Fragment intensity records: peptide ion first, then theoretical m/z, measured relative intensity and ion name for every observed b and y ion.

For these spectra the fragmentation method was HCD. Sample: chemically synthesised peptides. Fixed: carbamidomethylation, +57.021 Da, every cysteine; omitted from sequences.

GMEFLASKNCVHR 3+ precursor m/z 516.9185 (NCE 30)
971.484:11.3 = y(8); 900.447:17.8 = y(7); 813.415:6.5 = y(6); 685.320:28.4 = y(5); 680.843:100.0 = y(11) 2+; 616.322:92.3 = y(10) 2+; 542.788:69.5 = y(9) 2+; 486.246:74.9 = y(8) 2+; 450.727:36.7 = y(7) 2+; 407.211:9.8 = y(6) 2+
318.112:13.8 = b(3); 312.178:18.7 = y(2); 189.069:35.6 = b(2); 175.119:50.0 = y(1)

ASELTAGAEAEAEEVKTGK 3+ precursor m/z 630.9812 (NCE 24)
1318.649:1.3 = y(13); 1190.590:1.8 = y(11); 1061.547:3.7 = y(10); 990.510:3.2 = y(9); 910.450:7.2 = y(18) 2+; 866.934:27.9 = y(17) 2+; 861.468:5.0 = y(8); 802.412:47.3 = y(16) 2+; 790.430:9.2 = y(7); 745.870:100.0 = y(15) 2+
695.346:56.4 = y(14) 2+; 659.828:50.5 = y(13) 2+; 631.317:70.1 = y(12) 2+; 595.799:4.8 = y(11) 2+; 573.288:3.0 = b(6); 532.345:1.9 = y(5); 531.277:2.7 = y(10) 2+; 502.251:7.3 = b(5); 495.759:1.1 = y(9) 2+; 433.277:3.4 = y(4)
431.237:0.6 = y(8) 2+; 401.203:9.5 = b(4); 305.182:3.1 = y(3); 288.119:20.8 = b(3); 204.134:2.4 = y(2); 159.076:14.1 = b(2); 147.113:2.4 = y(1)

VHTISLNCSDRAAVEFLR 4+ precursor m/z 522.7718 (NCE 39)
819.407:8.5 = y(14) 2+; 805.457:10.8 = y(7); 765.425:11.7 = b(7); 734.420:13.3 = y(6); 719.349:25.0 = y(12) 2+; 663.382:15.1 = y(5); 662.327:50.8 = y(11) 2+; 582.312:38.4 = y(10) 2+; 564.314:39.9 = y(4); 538.796:13.5 = y(9) 2+
538.298:13.0 = b(5); 481.283:22.7 = y(8) 2+; 435.271:36.8 = y(3); 383.216:8.5 = b(7) 2+; 338.182:21.2 = b(3); 288.203:19.6 = y(2); 237.135:61.8 = b(2); 218.139:10.4 = y(3) 2+; 175.119:100.0 = y(1); 119.071:2.9 = b(2) 2+

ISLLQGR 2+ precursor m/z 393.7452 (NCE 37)
673.399:100.0 = y(6); 586.367:47.7 = y(5); 473.283:53.6 = y(4); 360.199:30.1 = y(3); 314.207:7.2 = b(3); 232.140:13.4 = y(2); 201.123:28.1 = b(2); 175.119:22.6 = y(1)

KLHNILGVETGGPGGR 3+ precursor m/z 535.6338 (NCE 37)
1004.589:5.3 = b(9); 999.522:2.9 = y(11); 886.438:23.3 = y(10); 875.546:15.9 = b(8); 829.416:6.9 = y(9); 776.478:31.5 = b(7); 730.348:54.9 = y(8); 719.456:9.0 = b(6); 606.372:19.7 = b(5); 601.305:93.7 = y(7)
502.798:2.5 = b(9) 2+; 500.265:100.0 = y(11) 2+; 500.258:100.0 = y(6); 493.288:9.1 = b(4); 443.236:39.4 = y(5); 438.277:11.5 = b(8) 2+; 388.742:18.0 = b(7) 2+; 386.215:43.2 = y(4); 379.245:7.6 = b(3); 360.232:5.7 = b(6) 2+
303.690:6.6 = b(5) 2+; 301.156:3.1 = y(7) 2+; 289.162:16.3 = y(3); 250.632:1.6 = y(6) 2+; 247.148:5.2 = b(4) 2+; 242.186:4.4 = b(2); 232.140:3.8 = y(2); 222.122:6.5 = y(5) 2+; 193.611:31.3 = y(4) 2+; 175.119:11.6 = y(1)

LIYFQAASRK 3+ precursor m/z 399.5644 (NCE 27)
970.510:2.2 = y(8); 807.447:18.6 = y(7); 807.440:18.6 = b(7); 736.403:0.2 = b(6); 665.366:1.0 = b(5); 660.379:53.3 = y(6); 542.301:27.7 = y(9) 2+; 537.307:1.6 = b(4); 532.320:52.3 = y(5); 485.759:100.0 = y(8) 2+
461.283:23.6 = y(4); 404.227:33.8 = y(7) 2+; 390.246:12.7 = y(3); 390.239:12.7 = b(3); 330.693:11.3 = y(6) 2+; 303.214:1.0 = y(2); 266.664:0.8 = y(5) 2+; 231.145:0.9 = y(4) 2+; 227.175:14.1 = b(2); 147.113:1.4 = y(1)